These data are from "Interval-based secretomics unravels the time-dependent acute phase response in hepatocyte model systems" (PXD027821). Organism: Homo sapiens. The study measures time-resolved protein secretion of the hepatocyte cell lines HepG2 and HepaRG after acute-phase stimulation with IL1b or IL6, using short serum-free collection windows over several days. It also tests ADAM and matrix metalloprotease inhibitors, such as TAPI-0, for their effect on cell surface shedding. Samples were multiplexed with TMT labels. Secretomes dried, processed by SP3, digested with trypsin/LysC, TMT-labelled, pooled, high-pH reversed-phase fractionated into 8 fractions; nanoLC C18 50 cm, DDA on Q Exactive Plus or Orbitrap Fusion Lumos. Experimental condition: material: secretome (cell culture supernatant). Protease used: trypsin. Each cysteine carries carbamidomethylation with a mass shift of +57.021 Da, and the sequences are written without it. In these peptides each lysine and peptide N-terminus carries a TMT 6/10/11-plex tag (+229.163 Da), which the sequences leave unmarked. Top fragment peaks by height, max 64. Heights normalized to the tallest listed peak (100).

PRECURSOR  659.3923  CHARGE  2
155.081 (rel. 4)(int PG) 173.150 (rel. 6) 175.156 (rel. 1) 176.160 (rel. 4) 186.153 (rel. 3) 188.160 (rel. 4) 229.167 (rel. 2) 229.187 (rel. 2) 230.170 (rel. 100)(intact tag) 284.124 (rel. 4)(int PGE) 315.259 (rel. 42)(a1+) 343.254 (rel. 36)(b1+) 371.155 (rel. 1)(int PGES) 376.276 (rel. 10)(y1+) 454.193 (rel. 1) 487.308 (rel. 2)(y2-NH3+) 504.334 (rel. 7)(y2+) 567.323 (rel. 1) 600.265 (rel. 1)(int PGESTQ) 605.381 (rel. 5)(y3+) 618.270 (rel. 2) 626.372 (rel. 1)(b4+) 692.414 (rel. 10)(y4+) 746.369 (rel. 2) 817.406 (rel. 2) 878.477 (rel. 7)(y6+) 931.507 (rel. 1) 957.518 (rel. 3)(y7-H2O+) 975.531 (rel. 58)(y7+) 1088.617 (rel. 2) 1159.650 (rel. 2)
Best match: IPGESTQK
Match probability: 99%
Could also be: nothing close
Modified residues: only the fixed ones | Elemental formula: C52[13C]8H102N12[15N]2O18 | Calculated monoisotopic mass: 1316.7706 Da | Precursor mass error: -0.4 ppm | Backbone bonds with an ion: 6 of 7 | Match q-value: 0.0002 | Protein's organism: Homo sapiens